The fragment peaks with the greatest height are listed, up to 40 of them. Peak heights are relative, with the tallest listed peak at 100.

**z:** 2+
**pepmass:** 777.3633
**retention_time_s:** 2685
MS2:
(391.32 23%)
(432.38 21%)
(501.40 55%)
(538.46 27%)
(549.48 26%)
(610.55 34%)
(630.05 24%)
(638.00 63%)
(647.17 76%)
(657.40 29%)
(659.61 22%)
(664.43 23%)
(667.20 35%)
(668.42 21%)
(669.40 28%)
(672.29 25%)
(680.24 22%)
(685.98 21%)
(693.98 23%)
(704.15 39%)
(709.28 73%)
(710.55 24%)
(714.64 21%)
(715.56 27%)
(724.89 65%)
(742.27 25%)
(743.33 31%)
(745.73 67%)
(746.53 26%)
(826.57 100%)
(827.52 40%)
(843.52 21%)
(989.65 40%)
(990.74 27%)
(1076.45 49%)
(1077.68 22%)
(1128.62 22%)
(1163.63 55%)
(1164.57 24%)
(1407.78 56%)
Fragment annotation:
- b3, 391.32
- y4, 432.38
- y12^2, 647.17
- y13^2, 704.15
- y8, 826.57
- y8 13C, 827.52
- y9, 989.65
- y9 13C, 990.74
- y10, 1076.45
- y11, 1163.63
- y11 13C, 1164.57
- b13, 1407.78
Sequence: FNESSYASHVS[+27.9949]AVK, probability 85% or something unlisted, probability 15%
Mods: formylation on S11 | Molecular formula: C68H100N18O24 | Theoretical neutral mass: 1552.7158 Da | Protein match: Protein timeless (tim, P49021) | Order not shown by the fragments: A7-V10, S11-V13

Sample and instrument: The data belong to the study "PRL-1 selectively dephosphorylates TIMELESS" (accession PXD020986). Taxonomy: Drosophila melanogaster. Sample details: strain: S2; material: cells, immunoprecipitated gel band. The proteins were cleaved with trypsin. Instrument and fragmentation method: LTQ Orbitrap Elite, CID. The fragment scans are low resolution (about ±0.5 m/z).